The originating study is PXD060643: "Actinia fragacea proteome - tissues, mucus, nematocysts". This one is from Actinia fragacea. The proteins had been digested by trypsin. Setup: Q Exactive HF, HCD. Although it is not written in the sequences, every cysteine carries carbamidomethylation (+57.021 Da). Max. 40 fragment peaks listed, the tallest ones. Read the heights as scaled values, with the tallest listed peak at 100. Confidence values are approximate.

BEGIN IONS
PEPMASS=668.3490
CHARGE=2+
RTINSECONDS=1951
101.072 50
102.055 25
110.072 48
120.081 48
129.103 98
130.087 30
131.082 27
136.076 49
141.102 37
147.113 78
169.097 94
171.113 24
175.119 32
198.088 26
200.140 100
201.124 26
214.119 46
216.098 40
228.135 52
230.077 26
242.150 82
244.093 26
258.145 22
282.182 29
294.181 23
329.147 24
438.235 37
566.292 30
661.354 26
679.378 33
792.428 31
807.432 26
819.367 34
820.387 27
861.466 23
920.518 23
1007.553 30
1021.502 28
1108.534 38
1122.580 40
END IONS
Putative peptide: VNDSLQLQYQK [0.99]
Modifications: none; Elemental formula: C58H94N16O20; Cleavages seen: 8 of 10; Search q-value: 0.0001; Source protein: Microtubule-associated protein RP/EB family member 1-like (LOC116288783, A0A6P8H7L8); Location: 24-34; Neutral mass: 1334.683 Da; Cleavage: one end was not made by the enzyme; Residues whose order the peaks leave open: V1-N2, Y9-Q10
Peaks accounted for: 147.113: y1 +K; 438.235: y3 +YQ; 566.292: y4 +Q; 679.378: y5 +L; 807.432: y6 +Q; 920.518: y7 +L; 1007.553: y8 +S; 1122.580: y9 +D; 214.119: b2 +VN; 329.147: b3 +D; 129.103: y1-18; 130.087: y1-17; 258.145: y2-17; 101.072: Imm-Q; 136.076: Imm-Y